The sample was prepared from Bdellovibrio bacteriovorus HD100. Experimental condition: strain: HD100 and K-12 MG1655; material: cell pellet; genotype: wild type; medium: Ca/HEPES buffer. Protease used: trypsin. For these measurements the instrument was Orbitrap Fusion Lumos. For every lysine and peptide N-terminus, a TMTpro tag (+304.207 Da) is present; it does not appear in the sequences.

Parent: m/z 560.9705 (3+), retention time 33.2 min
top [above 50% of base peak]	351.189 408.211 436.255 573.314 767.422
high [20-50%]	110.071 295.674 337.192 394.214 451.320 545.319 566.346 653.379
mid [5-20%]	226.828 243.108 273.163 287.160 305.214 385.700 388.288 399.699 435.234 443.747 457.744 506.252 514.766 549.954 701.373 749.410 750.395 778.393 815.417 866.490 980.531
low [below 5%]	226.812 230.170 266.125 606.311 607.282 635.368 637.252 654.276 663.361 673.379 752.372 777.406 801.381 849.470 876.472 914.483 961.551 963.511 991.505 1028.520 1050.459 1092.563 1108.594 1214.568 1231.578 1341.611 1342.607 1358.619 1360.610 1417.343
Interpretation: MHQNVNSDK
Conf.: 0.99
Mods: only the fixed ones
Molecular formula: C58[13C]14H119N17[15N]4O22S
Calculated mass: 1679.8910 Da
Matched intensity: 76%
Cleavages seen: 8 of 8
Protein match: Pyruvate, phosphate dikinase (ppdK, Q6MNT6)
Species: Bdellovibrio bacteriovorus
Peaks accounted for: 110.071 immonium H, 243.108 internal QN, 266.125 internal HQ, 287.160 b2++, 305.214 tag ion, 351.189 b3++, 399.699 b4-NH3++, 408.211 b4++, 436.255 b1, 451.320 y1, 457.744 b5++, 506.252 b6-NH3++, 514.766 b6++, 545.319 a2, 566.346 y2, 573.314 b2, 607.282 b8-NH3++, 635.368 y3-H2O, 653.379 y3, 673.379 a3, 701.373 b3, 749.410 y4-H2O, 750.395 y4-NH3, 767.422 y4, 815.417 b4, 849.470 y5-NH3, 866.490 y5, 914.483 b5, 963.511 y6-NH3, 980.531 y6, 1028.520 b6, 1108.594 y7